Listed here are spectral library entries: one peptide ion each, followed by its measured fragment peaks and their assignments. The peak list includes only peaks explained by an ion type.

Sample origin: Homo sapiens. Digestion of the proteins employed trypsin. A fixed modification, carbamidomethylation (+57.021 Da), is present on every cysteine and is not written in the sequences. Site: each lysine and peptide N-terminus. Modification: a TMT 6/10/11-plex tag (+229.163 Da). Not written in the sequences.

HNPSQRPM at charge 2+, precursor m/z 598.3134
(110.071, 12) (Imm-H)
(112.087, 11) (Imm-R-NH3)
(230.171, 100) (tag ion)
(247.111, 36) (y2+)
(339.234, 32) (a1+)
(367.229, 54) (b1+)
(403.213, 7) (y3+)
(453.278, 10) (a2+)
(481.272, 51) (b2+)
(715.354, 33) (y6+)
(829.396, 33) (y7+)
(932.494, 9) (b6-NH3+)
How sure: 0.95